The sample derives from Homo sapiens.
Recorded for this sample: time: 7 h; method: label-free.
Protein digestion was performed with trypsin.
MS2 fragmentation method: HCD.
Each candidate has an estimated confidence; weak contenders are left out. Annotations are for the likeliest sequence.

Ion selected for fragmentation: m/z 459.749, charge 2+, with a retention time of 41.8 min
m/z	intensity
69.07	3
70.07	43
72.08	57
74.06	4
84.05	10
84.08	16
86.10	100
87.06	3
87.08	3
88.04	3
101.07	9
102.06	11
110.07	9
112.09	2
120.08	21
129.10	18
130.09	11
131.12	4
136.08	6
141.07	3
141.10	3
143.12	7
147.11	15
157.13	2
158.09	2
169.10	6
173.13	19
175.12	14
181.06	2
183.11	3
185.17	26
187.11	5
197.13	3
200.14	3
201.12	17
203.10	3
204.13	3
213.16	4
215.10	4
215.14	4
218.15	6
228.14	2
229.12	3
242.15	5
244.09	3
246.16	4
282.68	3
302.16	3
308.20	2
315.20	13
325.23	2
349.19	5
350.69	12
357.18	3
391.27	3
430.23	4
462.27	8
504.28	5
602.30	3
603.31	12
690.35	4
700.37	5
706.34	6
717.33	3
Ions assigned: y1 147.11, y2 218.15, y3 315.20, y4 462.27, y6 706.34, b2 213.16, y1-H2O 129.10, y1-NH3 130.09, y2-H2O 200.14, y2-NH3 201.12, a2 185.17, int PA-CO 141.10, int PA 169.10, Imm-P 70.07, Imm-V 72.08, Imm-E-H2O 84.05, Imm-K-NH3 84.08, Imm-L/I 86.10, Imm-D 88.04, Imm-E 102.06, Imm-F 120.08
Peptide: VIEDFPAK
Confidence: almost certain
Calculated monoisotopic mass: 917.4858 Da | Matched intensity: 66% | From protein: Sphingomyelin phosphodiesterase 4 (SMPD4, Q9NXE4) | Protein positions: 74-81 | Taxon: Homo sapiens | Observed mass: 917.483 Da | Residues whose order the peaks leave open: V1-I2, E3-D4